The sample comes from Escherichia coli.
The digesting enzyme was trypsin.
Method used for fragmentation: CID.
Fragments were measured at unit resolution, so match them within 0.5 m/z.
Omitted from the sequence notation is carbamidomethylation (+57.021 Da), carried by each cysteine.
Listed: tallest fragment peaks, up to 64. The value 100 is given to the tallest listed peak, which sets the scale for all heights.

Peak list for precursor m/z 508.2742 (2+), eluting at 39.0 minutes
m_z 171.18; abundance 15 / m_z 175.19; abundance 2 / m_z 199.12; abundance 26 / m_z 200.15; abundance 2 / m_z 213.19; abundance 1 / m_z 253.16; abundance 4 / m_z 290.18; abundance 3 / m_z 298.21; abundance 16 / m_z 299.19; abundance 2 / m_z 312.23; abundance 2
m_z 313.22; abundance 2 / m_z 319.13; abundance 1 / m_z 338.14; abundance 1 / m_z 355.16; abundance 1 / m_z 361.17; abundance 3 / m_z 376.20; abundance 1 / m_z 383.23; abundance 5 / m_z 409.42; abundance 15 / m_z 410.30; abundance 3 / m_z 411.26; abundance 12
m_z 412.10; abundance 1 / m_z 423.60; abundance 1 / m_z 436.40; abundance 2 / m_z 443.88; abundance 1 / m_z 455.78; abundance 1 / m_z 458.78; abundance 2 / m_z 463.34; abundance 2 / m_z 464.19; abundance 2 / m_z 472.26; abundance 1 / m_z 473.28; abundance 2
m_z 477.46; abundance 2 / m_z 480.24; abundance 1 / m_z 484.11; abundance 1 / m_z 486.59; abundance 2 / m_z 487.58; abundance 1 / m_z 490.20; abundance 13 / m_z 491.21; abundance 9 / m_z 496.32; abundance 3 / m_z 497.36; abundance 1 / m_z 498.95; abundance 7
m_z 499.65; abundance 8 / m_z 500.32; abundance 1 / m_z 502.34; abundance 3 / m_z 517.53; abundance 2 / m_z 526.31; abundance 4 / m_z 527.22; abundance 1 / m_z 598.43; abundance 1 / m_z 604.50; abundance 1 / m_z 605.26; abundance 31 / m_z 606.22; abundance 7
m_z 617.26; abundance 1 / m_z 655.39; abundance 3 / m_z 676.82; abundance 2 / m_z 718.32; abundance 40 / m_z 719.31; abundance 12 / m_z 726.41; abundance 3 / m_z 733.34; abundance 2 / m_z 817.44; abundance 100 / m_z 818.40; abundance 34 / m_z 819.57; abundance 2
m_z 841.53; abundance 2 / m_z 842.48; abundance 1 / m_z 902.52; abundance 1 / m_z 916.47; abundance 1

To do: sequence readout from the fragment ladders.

Precursor m/z 508.2742 at 2+ works out to 1014.534 Da neutral mass.

Here is the y series, read from the C-terminus and starting from water plus a proton (19.018):
y1 175.19: +156.17 = R
y2 290.18: +114.99 = D
y3 361.17: +70.99 = A
y4 490.20: +129.03 = E
y5 605.26: +115.06 = D
y6 718.32: +113.06 = L/I
y7 817.44: +99.12 = V
Between the last y ion and the whole peptide (MH+): 198.10 = maybe P + T, or V + V; order not shown

The b series is read from the N-terminus and starts from a proton (1.007):
b2 199.12: +198.11 = maybe P + T, or V + V; order not shown
b3 298.21: +99.09 = V
b4 411.26: +113.05 = L/I
b5 526.31: +115.05 = D
b6 655.39: +129.08 = E
b7 726.41: +71.02 = A
From the last b ion up to MH+ less water: 271.12 = maybe D + R; order not shown

What the steps support is (198.11 Da)VLDEADR; they leave the rest open. I and L are not distinguished.

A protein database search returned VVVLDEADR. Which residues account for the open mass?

VV weighs 198.137, for the gap of 198.11.
Peptide mass: 1014.535 Da (calculated).

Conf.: high, 99%
Ions assigned:
171.18,a2
175.19,y1
199.12,b2
290.18,y2
298.21,b3
361.17,y3
383.23,a4
409.42,y7(2+)
411.26,b4
412.10,b4 13C
458.78,y8(2+)
473.28,y4-NH3
490.20,y4
526.31,b5
527.22,b5 13C
605.26,y5
606.22,y5 13C
655.39,b6
718.32,y6
719.31,y6 13C
726.41,b7
817.44,y7
818.40,y7 13C